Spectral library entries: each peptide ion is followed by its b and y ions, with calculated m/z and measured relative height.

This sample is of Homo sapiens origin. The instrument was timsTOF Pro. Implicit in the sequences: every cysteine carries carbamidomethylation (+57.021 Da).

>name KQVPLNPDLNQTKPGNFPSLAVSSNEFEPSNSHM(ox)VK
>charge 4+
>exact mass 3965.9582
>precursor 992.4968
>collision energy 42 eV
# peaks
mz: 309.157 | ab: 22.5 | ion: y5²⁺
mz: 356.229 | ab: 81.4 | ion: b3
mz: 366.179 | ab: 44.1 | ion: y6²⁺
mz: 446.748 | ab: 52.9 | ion: b8²⁺
mz: 458.221 | ab: 83.3 | ion: y8²⁺
mz: 503.290 | ab: 81.4 | ion: b9²⁺
mz: 530.276 | ab: 22.5 | ion: y4
mz: 560.311 | ab: 90.2 | ion: b10²⁺
mz: 566.366 | ab: 12.7 | ion: b5
mz: 596.277 | ab: 73.5 | ion: y10²⁺
mz: 617.308 | ab: 28.4 | ion: y5
mz: 624.341 | ab: 66.7 | ion: b11²⁺
mz: 660.798 | ab: 100.0 | ion: y11²⁺
mz: 674.865 | ab: 41.2 | ion: b12²⁺
mz: 680.409 | ab: 27.4 | ion: b6
mz: 717.820 | ab: 100.0 | ion: y12²⁺
mz: 731.350 | ab: 41.2 | ion: y6
mz: 777.462 | ab: 25.5 | ion: b7
mz: 804.852 | ab: 47.1 | ion: y14²⁺
mz: 815.949 | ab: 34.3 | ion: b15²⁺
mz: 818.383 | ab: 31.4 | ion: y7
mz: 889.904 | ab: 77.4 | ion: y16²⁺
mz: 892.489 | ab: 26.5 | ion: b8
mz: 915.435 | ab: 44.1 | ion: y8
mz: 946.446 | ab: 44.1 | ion: y17²⁺
mz: 946.505 | ab: 43.1 | ion: b17²⁺
mz: 989.962 | ab: 75.5 | ion: y18²⁺
mz: 1038.489 | ab: 48.0 | ion: y19²⁺
mz: 1038.547 | ab: 85.3 | ion: b19²⁺
mz: 1044.478 | ab: 26.5 | ion: y9
mz: 1095.089 | ab: 24.5 | ion: b20²⁺
mz: 1119.616 | ab: 24.5 | ion: b10
mz: 1130.608 | ab: 78.4 | ion: b21²⁺
mz: 1180.142 | ab: 10.8 | ion: b22²⁺
mz: 1223.658 | ab: 46.1 | ion: b23²⁺
mz: 1246.082 | ab: 48.0 | ion: y23²⁺
mz: 1320.589 | ab: 46.1 | ion: y11
mz: 1324.196 | ab: 53.9 | ion: b25²⁺
mz: 1388.717 | ab: 47.1 | ion: b26²⁺
mz: 1434.632 | ab: 27.4 | ion: y12

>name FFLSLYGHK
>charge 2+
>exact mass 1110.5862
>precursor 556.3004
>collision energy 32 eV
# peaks
mz: 284.172 | ab: 18.6 | ion: y2
mz: 295.144 | ab: 28.4 | ion: b2
mz: 341.193 | ab: 31.0 | ion: y3
mz: 408.228 | ab: 22.9 | ion: b3
mz: 495.260 | ab: 12.5 | ion: b4
mz: 504.257 | ab: 31.6 | ion: y4
mz: 617.341 | ab: 17.1 | ion: y5
mz: 704.373 | ab: 100.0 | ion: y6
mz: 817.457 | ab: 81.4 | ion: y7
mz: 828.429 | ab: 6.1 | ion: b7
mz: 964.525 | ab: 19.4 | ion: y8

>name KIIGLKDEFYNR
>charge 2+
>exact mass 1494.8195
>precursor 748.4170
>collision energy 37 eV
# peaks
mz: 355.270 | ab: 46.5 | ion: b3
mz: 452.225 | ab: 56.3 | ion: y3
mz: 525.376 | ab: 42.3 | ion: b5
mz: 599.294 | ab: 29.6 | ion: y4
mz: 653.471 | ab: 59.1 | ion: b6
mz: 728.336 | ab: 77.4 | ion: y5
mz: 843.363 | ab: 60.5 | ion: y6
mz: 897.540 | ab: 14.1 | ion: b8
mz: 971.458 | ab: 63.4 | ion: y7
mz: 1084.542 | ab: 15.5 | ion: y8
mz: 1141.564 | ab: 15.5 | ion: y9
mz: 1254.648 | ab: 45.1 | ion: y10
mz: 1367.732 | ab: 100.0 | ion: y11

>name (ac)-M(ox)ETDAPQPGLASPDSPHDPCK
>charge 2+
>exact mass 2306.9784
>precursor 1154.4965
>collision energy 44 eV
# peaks
mz: 307.143 | ab: 80.3 | ion: y2
mz: 319.096 | ab: 67.6 | ion: b2
mz: 404.196 | ab: 94.4 | ion: y3
mz: 519.223 | ab: 56.3 | ion: y4
mz: 535.170 | ab: 84.5 | ion: b4
mz: 606.208 | ab: 71.8 | ion: b5
mz: 656.282 | ab: 71.8 | ion: y5
mz: 703.260 | ab: 73.2 | ion: b6
mz: 753.335 | ab: 90.1 | ion: y6
mz: 831.319 | ab: 97.2 | ion: b7
mz: 840.367 | ab: 47.9 | ion: y7
mz: 928.372 | ab: 29.6 | ion: b8
mz: 955.394 | ab: 38.0 | ion: y8
mz: 1052.447 | ab: 78.9 | ion: y9
mz: 1098.477 | ab: 14.1 | ion: b10
mz: 1139.479 | ab: 28.2 | ion: y10
mz: 1169.514 | ab: 100.0 | ion: b11
mz: 1210.516 | ab: 32.4 | ion: y11
mz: 1353.599 | ab: 47.9 | ion: b13
mz: 1477.674 | ab: 36.6 | ion: y14

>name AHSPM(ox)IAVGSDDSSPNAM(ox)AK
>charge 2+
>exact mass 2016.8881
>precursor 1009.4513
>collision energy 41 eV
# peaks
mz: 296.135 | ab: 100.0 | ion: b3
mz: 365.185 | ab: 75.9 | ion: y3
mz: 436.222 | ab: 81.6 | ion: y4
mz: 540.224 | ab: 65.5 | ion: b5
mz: 550.265 | ab: 72.4 | ion: y5
mz: 647.318 | ab: 54.0 | ion: y6
mz: 653.308 | ab: 74.7 | ion: b6
mz: 724.345 | ab: 36.8 | ion: b7
mz: 734.350 | ab: 35.6 | ion: y7
mz: 821.382 | ab: 94.2 | ion: y8
mz: 823.413 | ab: 12.6 | ion: b8
mz: 880.435 | ab: 58.6 | ion: b9
mz: 936.409 | ab: 42.5 | ion: y9
mz: 1138.468 | ab: 46.0 | ion: y11
mz: 1195.490 | ab: 46.0 | ion: y12
mz: 1197.521 | ab: 11.5 | ion: b12
mz: 1294.558 | ab: 51.7 | ion: y13